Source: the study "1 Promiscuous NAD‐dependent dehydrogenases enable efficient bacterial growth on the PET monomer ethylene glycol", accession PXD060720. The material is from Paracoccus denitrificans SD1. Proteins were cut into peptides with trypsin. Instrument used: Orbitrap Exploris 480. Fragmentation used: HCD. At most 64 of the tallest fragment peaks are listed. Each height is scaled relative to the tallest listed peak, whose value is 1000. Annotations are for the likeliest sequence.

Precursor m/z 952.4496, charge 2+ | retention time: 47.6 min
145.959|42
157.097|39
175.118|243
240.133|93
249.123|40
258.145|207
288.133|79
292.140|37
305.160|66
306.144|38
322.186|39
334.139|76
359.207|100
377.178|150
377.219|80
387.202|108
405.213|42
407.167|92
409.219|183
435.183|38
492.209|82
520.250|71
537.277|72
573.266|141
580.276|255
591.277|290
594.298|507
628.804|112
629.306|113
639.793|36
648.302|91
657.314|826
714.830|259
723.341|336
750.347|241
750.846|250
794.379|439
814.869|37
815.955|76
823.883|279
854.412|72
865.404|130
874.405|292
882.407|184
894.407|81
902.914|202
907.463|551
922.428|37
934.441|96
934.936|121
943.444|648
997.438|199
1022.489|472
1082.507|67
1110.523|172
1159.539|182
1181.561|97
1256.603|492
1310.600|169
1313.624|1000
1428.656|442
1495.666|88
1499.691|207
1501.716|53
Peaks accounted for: {"175.118": "y1 +R", "322.186": "y2 +F", "409.219": "y3 +S", "537.277": "y4 +Q", "594.298": "y5 +G", "723.341": "y6 +E", "794.379": "y7 +A", "907.463": "y8 +L", "1022.489": "y9 +D", "1159.539": "y10 +H", "580.276": "y10²⁺", "1256.603": "y11 +P", "628.804": "y11²⁺", "1313.624": "y12 +G", "657.314": "y12²⁺", "1428.656": "y13 +D", "714.830": "y13²⁺", "1499.691": "y14 +A", "750.347": "y14²⁺", "823.883": "y15²⁺ +F", "874.405": "y16²⁺ +T", "902.914": "y17²⁺ +G", "157.097": "b2 +VG", "258.145": "b3 +T", "405.213": "b4 +F", "591.277": "b6 +AD", "648.302": "b7 +G", "882.407": "b9 +PH", "997.438": "b10 +D", "1110.523": "b11 +L", "1181.561": "b12 +A", "1310.600": "b13 +E", "1495.666": "b15 +GQ", "305.160": "y2-NH3", "520.250": "y4-NH3", "814.869": "y15-H2O²⁺", "894.407": "y17-NH3²⁺", "240.133": "b3-H2O", "387.202": "b4-H2O", "573.266": "b6-H2O", "377.219": "a4", "854.412": "a9", "943.444": "p-H2O²⁺", "249.123": "internal TF", "288.133": "internal GTF-H2O", "292.140": "internal GPH", "306.144": "internal GTF", "334.139": "internal FAD", "407.167": "internal DGPH", "629.306": "y11²⁺ iso1", "750.846": "y14²⁺ iso1"}
Possible sequences:
1. VGTFADGPHDLAEGQSFR (0.99)
Calculated monoisotopic mass: 1902.8860 Da; Error: -0.7 ppm; Precursor neutral mass: 1902.885 Da; Order not fixed by the main ion series: none